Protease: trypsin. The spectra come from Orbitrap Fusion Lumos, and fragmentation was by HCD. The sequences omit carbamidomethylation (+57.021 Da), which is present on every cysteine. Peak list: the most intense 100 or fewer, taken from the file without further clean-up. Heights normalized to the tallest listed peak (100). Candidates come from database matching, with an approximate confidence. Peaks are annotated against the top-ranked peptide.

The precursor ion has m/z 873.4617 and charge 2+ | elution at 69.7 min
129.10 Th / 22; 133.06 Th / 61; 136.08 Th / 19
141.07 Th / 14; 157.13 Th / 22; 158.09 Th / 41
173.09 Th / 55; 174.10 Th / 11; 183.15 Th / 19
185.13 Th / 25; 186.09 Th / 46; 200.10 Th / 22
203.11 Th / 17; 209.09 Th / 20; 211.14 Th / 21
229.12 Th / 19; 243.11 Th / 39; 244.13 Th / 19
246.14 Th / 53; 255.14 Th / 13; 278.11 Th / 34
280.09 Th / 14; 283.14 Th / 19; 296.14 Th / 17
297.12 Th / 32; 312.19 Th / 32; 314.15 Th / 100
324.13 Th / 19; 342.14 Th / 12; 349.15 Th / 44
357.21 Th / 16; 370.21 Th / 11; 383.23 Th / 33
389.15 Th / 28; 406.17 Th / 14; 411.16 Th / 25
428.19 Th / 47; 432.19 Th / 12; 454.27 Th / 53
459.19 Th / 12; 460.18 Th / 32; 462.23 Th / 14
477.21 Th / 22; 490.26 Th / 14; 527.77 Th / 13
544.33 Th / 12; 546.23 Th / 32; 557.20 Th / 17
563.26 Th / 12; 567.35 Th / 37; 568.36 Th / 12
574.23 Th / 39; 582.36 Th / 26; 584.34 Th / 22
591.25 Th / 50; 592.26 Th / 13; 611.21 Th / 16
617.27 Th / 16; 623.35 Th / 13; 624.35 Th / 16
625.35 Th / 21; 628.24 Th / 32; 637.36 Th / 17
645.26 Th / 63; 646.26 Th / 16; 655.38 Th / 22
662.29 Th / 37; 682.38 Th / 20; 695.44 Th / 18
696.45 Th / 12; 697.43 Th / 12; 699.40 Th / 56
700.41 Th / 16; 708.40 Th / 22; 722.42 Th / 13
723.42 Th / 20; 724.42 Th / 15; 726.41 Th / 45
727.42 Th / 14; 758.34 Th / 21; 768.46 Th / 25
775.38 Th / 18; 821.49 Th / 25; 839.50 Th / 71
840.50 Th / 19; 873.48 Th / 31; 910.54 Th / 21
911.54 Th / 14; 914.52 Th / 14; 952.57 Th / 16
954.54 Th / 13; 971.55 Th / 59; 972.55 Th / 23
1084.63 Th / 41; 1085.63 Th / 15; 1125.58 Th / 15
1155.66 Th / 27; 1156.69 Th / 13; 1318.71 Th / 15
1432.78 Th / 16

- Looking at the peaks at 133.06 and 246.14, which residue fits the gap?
  That is a gap of 113.08, so it matches leucine or isoleucine (L/I) (residue mass 113.08).

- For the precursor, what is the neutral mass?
  Result 1744.909 Da; calc: (m/z − 1.00728) × 2.

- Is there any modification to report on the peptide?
  None to report.

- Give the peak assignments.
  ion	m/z
y1	133.06
imm. Y	136.08
int AI-CO	157.13
a2	158.09
int TA	173.09
int TA isotope	174.10
int PL-CO	183.15
int AI	185.13
b2	186.09
int AQ	200.10
int PL	211.14
y2-NH3	229.12
int QN	243.11
int TAA	244.13
y2	246.14
int NY	278.11
b3-H2O	296.14
b3-NH3	297.12
int PLT	312.19
b3	314.15
int NYA	349.15
int LTAA	357.21
int PLTA	383.23
int QNY	406.17
b4-NH3	411.16
b4	428.19
int PLTAA	454.27
int NYAI	462.23
int AQNY	477.21
int PLTAAL	567.35
int PLTAAL isotope	568.36
b5-NH3	574.23
y6-H2O	584.34
b5	591.25
b5 isotope	592.26
b6-NH3	645.26
b6-NH3 isotope	646.26
b6	662.29
y7-NH3	682.38
y7	699.40
y7 isotope	700.41
b7-NH3	758.34
b7	775.38
y9	914.52
y10-NH3	954.54
y10	971.55
y10 isotope	972.55
y11	1084.63
y11 isotope	1085.63
y12	1155.66
y13	1318.71
y14	1432.78

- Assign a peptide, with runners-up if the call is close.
  * NAQNYAIGSKPLTAALN (99%)

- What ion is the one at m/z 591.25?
  You are looking at b5 at m/z 591.25, which corresponds to the first 5 residues (NAQNY), charge 1+.

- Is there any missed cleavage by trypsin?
  No.